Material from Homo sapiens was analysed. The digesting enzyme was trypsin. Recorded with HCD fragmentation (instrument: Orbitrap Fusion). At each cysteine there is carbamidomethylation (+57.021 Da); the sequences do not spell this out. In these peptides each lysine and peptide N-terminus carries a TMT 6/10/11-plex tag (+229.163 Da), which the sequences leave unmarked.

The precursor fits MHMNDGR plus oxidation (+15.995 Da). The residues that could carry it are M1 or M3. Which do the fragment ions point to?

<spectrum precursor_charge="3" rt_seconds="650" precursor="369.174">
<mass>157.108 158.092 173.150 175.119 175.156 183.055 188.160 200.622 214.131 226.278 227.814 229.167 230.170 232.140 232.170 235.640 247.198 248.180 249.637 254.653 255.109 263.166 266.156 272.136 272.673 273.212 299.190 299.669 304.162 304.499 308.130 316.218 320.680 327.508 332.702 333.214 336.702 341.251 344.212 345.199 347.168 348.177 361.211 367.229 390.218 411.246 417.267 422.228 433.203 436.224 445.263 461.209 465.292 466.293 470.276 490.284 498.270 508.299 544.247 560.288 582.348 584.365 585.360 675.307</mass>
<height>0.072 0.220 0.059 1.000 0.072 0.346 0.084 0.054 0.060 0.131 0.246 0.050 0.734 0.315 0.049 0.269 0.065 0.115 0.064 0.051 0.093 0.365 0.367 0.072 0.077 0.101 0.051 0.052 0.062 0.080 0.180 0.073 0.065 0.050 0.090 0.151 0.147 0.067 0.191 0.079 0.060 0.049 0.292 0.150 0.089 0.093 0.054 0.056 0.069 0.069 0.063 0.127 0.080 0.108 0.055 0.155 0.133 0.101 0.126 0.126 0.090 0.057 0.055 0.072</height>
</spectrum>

The modification is on M3: MHM(+15.99)NDGR. The ions b2 2+ at 249.637, b1 at 361.211 and b2 at 498.270 fit M3 and not M1.

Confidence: near certain, 99%
Peaks accounted for:
175.119 y1
232.140 y2
347.168 y3
461.209 y4
361.211 b1
498.270 b2
249.637 b2 2+
157.108 y1-H2O
158.092 y1-NH3
214.131 y2-H2O
544.247 y5-CH4SO
333.214 a1
470.276 a2
230.170 cleaved tag